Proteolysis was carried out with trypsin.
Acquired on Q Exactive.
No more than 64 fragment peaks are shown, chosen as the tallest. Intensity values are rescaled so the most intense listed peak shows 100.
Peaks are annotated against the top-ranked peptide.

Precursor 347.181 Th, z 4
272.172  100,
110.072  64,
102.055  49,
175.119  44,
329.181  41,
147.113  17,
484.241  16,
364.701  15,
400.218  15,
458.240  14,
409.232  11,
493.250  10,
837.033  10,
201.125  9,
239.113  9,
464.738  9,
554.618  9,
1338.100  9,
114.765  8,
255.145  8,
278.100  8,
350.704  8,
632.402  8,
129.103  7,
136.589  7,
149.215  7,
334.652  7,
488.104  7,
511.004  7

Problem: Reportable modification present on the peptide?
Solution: Nope.

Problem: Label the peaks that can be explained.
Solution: Imm-E = 102.055 | Imm-H = 110.072 | y2++ = 136.589 | y1 = 175.119 | b2 = 239.113 | y2-NH3 = 255.145 | y2 = 272.172 | b6++ = 364.701 | b7++ = 400.218 | y4 = 458.240 | b8++ = 464.738 | b9-H2O++ = 484.241 | b9++ = 493.250

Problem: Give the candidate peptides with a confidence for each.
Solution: HTHRPVAEGEPR [secure, 99%]

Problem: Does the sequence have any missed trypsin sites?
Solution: No, none.